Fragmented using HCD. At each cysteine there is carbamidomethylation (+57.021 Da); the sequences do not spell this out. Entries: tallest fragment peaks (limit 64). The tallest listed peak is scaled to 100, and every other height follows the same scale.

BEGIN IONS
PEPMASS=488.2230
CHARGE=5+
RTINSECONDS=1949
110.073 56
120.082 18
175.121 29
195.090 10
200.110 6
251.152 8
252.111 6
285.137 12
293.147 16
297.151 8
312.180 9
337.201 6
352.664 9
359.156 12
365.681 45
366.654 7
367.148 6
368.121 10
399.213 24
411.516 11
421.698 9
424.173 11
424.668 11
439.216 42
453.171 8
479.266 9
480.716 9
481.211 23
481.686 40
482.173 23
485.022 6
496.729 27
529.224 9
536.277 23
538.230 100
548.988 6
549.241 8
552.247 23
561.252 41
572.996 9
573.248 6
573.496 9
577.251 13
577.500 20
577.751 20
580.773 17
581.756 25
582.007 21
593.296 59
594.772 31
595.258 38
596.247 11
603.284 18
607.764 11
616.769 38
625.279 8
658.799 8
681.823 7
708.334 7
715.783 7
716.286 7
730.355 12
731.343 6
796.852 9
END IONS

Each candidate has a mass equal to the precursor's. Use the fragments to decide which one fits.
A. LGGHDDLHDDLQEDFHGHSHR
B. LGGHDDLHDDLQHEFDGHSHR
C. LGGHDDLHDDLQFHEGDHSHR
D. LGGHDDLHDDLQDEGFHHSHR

Option A. For the b and y ions, the match counts are 24 for A, 19 for B, 17 for C and 19 for D.

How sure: confident
Ion assignments:
* 175.121 = y_1
* 312.180 = y_2
* 399.213 = y_3
* 200.110 = y_3²⁺
* 536.277 = y_4
* 593.296 = y_5
* 297.151 = y_5²⁺
* 730.355 = y_6
* 365.681 = y_6²⁺
* 439.216 = y_7²⁺
* 293.147 = y_7³⁺
* 496.729 = y_8²⁺
* 561.252 = y_9²⁺
* 625.279 = y_10²⁺
* 681.823 = y_11²⁺
* 796.852 = y_13²⁺
* 577.251 = y_14³⁺
* 595.258 = b_6
* 708.334 = b_7
* 480.716 = b_9²⁺
* 538.230 = b_10²⁺
* 359.156 = b_10³⁺
* 594.772 = b_11²⁺
* 658.799 = b_12²⁺
* 552.247 = y_9-H2O²⁺
* 616.769 = y_10-NH3²⁺
* 529.224 = b_10-H2O²⁺
* 195.090 = int. GH
* 251.152 = int. LH
* 252.111 = int. GGH
* 285.137 = int. FH
* 368.121 = int. HDD
* 481.211 = int. HDDL
* 110.073 = immonium H
* 120.082 = immonium F